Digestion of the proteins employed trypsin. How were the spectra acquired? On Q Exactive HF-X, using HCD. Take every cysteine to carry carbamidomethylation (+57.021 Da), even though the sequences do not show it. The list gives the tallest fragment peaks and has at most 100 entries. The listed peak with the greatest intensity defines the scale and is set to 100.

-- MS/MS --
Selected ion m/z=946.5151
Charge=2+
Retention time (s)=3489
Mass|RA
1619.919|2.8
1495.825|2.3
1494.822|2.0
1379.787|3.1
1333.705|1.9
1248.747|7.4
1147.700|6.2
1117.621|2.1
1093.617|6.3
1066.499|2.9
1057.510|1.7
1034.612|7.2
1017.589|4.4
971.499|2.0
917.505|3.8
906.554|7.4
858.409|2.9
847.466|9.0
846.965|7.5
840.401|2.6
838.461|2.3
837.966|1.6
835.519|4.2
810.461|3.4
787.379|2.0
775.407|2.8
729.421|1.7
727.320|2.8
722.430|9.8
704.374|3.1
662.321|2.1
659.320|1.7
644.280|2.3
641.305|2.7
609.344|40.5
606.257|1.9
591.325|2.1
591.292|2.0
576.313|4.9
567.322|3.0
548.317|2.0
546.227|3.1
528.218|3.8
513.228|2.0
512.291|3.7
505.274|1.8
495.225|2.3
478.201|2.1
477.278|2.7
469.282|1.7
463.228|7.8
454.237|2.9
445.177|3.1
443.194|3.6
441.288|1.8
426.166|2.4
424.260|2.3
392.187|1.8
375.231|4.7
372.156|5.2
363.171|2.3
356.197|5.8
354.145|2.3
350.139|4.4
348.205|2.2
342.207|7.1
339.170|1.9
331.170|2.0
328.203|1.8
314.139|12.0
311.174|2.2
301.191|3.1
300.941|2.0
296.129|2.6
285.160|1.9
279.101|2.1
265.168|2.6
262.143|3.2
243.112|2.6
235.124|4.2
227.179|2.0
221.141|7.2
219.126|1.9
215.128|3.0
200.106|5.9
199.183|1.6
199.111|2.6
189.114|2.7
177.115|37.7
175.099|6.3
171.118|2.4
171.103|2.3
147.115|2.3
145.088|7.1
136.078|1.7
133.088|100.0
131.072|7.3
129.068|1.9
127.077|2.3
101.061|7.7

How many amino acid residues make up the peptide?
It has 18 residues.

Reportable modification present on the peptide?
None to report.

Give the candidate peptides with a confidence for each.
{"AGAPTDMTIQALLPHLDK": "confident, 99%"}

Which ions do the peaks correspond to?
[(129.068, "b2"), (147.115, "y1"), (200.106, "b3"), (262.143, "y2"), (296.129, "internal PTD-H2O"), (314.139, "internal PTD"), (348.205, "internal LPH"), (375.231, "y3"), (495.225, "b6-H2O"), (512.291, "y4"), (546.227, "internal PTDMT"), (609.344, "y5"), (644.280, "b7"), (659.320, "internal PTDMTI"), (722.430, "y6"), (727.320, "b8-H2O"), (835.519, "y7"), (837.966, "y15-H2O++"), (838.461, "y15-H2O++ isotope"), (840.401, "b9-H2O"), (846.965, "y15++"), (847.466, "y15++ isotope"), (858.409, "b9"), (906.554, "y8"), (1017.589, "y9-NH3"), (1034.612, "y9"), (1057.510, "b11"), (1147.700, "y10"), (1248.747, "y11"), (1379.787, "y12"), (1494.822, "y13"), (1495.825, "y13 isotope")]

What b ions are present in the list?
b2, b3, b7, b9 and b11.